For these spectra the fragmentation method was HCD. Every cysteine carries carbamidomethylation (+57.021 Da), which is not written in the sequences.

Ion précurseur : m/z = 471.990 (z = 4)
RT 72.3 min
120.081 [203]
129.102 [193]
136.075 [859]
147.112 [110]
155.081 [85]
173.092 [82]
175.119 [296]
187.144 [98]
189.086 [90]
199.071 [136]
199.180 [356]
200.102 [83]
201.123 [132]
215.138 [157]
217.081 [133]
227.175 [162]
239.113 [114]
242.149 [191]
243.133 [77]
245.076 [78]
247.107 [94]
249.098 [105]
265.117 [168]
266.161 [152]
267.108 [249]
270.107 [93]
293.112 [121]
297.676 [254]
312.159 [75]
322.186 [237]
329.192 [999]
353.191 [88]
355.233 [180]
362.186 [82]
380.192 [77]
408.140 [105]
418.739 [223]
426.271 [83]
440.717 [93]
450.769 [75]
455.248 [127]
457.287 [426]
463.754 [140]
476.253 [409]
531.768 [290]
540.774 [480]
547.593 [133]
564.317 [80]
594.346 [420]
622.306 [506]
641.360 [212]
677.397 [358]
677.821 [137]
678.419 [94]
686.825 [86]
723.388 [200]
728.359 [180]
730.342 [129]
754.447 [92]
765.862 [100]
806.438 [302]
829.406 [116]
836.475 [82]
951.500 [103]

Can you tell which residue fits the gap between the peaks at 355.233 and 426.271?
Gap: 71.038 | Match: alanine (A) | Residue mass: 71.037

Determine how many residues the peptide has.
Peptide length = 16 residues.

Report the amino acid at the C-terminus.
Arginine, R.

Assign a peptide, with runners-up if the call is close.
ILQASEYEDLEHKPGR
Probability: 99%
Also possible: -

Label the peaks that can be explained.
136.075 imm(Y); 155.081 internal-PG; 175.119 y1; 189.086 internal-SE-CO; 199.071 internal-SE-H2O; 199.180 a2; 200.102 internal-QA; 215.138 internal-LE-CO; 217.081 internal-SE; 227.175 b2; 239.113 internal-EH-CO; 242.149 internal-LQ; 243.133 internal-LE; 245.076 internal-ED; 249.098 internal-EH-H2O; 265.117 internal-EY-CO; 266.161 internal-HK; 267.108 internal-EH; 293.112 internal-EY; 297.676 y5^2; 329.192 y3; 353.191 y6-H2O^2; 355.233 b3; 380.192 internal-LEH; 408.140 internal-YED; 418.739 y7^2; 426.271 b4; 457.287 y4; 476.253 y8^2; 531.768 y9-H2O^2; 540.774 y9^2; 594.346 y5; 622.306 y10^2; 677.821 y11-H2O^2; 686.825 y11^2; 723.388 y6; 730.342 y12^2; 765.862 y13^2; 836.475 y7; 951.500 y8

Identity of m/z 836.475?
m/z 836.475 is y7: the last 7 residues (LEHKPGR), charge 1+.

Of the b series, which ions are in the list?
b2, b3 and b4.